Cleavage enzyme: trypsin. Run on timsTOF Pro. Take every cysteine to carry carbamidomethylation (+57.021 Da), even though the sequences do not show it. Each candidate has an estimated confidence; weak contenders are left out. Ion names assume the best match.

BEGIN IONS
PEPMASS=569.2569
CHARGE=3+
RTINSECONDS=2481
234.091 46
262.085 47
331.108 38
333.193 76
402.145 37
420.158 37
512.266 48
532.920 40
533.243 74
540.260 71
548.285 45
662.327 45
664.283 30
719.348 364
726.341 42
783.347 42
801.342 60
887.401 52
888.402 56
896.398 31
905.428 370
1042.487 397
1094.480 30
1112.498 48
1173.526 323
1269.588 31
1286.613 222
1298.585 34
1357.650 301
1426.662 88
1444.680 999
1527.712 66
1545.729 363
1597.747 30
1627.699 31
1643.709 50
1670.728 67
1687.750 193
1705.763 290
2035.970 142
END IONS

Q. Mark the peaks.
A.
333.193,y2
548.285,y4
662.327,y5
719.348,y6
905.428,y7
1042.487,y8
1173.526,y9
1286.613,y10
1357.650,y11
1444.680,y12
1545.729,y13
262.085,b2
420.158,b4
533.243,b5
664.283,b6
801.342,b7
888.402,y7-NH3
1269.588,y10-NH3
1426.662,y12-H2O
1527.712,y13-H2O
331.108,b3-H2O
402.145,b4-H2O
234.091,a2
1705.763,p

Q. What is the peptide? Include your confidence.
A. CTSAIMHWGNSQWK [0.99]

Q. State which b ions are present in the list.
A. b2, b4, b5, b6 and b7.

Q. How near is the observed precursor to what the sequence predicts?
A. Error in ppm: -0.7 (calculated m/z 569.2573).

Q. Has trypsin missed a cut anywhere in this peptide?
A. No.